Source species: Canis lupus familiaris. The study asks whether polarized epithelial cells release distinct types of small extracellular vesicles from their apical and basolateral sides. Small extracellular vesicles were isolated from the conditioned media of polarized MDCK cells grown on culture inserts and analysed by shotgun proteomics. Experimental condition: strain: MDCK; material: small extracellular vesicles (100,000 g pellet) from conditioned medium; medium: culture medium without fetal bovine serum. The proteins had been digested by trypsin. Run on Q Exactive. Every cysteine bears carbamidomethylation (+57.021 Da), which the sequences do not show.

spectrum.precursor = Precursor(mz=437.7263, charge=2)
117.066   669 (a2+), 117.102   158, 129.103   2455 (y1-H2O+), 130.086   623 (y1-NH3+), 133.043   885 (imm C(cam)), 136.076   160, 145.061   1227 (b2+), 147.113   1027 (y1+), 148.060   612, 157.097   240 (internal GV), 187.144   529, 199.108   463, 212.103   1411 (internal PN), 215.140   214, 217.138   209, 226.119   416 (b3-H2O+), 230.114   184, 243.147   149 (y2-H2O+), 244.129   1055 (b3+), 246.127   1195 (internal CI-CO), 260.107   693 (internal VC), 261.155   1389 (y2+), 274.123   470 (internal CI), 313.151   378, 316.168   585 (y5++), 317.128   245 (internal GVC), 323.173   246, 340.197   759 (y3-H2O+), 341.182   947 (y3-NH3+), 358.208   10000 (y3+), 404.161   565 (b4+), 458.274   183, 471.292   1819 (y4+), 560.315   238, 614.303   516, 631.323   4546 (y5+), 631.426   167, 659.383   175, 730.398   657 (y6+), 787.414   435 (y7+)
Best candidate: SGVCIPNK
Match confidence: 99%
Modifications: only the fixed ones
Chemical formula: C36H63N11O12S
Calculated monoisotopic mass: 873.4378 Da
Mass error: +0.2 ppm
Intensity explained: 89%
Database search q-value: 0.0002
Source protein: Complement factor I (CFI, A0A8I3Q318)
Species: Canis lupus
Order not fixed by the main ion series: none